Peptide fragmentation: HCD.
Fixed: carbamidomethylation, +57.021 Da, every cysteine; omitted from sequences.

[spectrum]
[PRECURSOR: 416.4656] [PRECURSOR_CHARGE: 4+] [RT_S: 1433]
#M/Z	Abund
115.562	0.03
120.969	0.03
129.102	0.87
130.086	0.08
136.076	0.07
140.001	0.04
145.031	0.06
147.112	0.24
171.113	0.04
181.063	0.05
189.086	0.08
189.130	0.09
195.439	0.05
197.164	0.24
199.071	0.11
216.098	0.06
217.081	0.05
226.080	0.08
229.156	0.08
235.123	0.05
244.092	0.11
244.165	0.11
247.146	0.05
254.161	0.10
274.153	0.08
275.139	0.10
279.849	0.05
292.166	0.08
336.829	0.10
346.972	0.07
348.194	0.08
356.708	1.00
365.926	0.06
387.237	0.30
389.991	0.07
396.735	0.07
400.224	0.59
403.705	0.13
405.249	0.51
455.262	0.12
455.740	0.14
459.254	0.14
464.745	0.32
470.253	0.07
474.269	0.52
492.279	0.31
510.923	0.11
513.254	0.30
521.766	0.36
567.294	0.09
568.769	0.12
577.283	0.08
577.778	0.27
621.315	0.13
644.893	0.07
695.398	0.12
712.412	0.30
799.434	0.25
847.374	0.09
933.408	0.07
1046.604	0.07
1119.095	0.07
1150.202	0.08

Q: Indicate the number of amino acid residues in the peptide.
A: 14 residues long.

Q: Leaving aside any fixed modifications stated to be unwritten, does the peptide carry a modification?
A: None to report.

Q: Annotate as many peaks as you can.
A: 147.112 -> y1 +K | 459.254 -> y4 +PSQ | 712.412 -> y6 +PR | 356.708 -> y6(2+) | 799.434 -> y7 +S | 400.224 -> y7(2+) | 464.745 -> y8(2+) +E | 521.766 -> y9(2+) +N | 292.166 -> b2 +KY | 405.249 -> b3 +I | 492.279 -> b4 +S | 621.315 -> b5 +E | 129.102 -> y1-H2O | 130.086 -> y1-NH3 | 348.194 -> y6-NH3(2+) | 455.740 -> y8-H2O(2+) | 513.254 -> y9-NH3(2+) | 577.283 -> y10-H2O(2+) | 577.778 -> y10-NH3(2+) | 274.153 -> b2-H2O | 275.139 -> b2-NH3 | 387.237 -> b3-H2O | 474.269 -> b4-H2O | 847.374 -> b7-NH3 | 189.086 -> SE-CO internal | 199.071 -> SE-H2O internal | 216.098 -> SQ internal | 217.081 -> SE internal | 226.080 -> EN-H2O internal | 244.092 -> EN internal | 254.161 -> PR internal | 136.076 -> immonium Y

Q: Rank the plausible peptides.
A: KYISENESPRPSQK (0.99)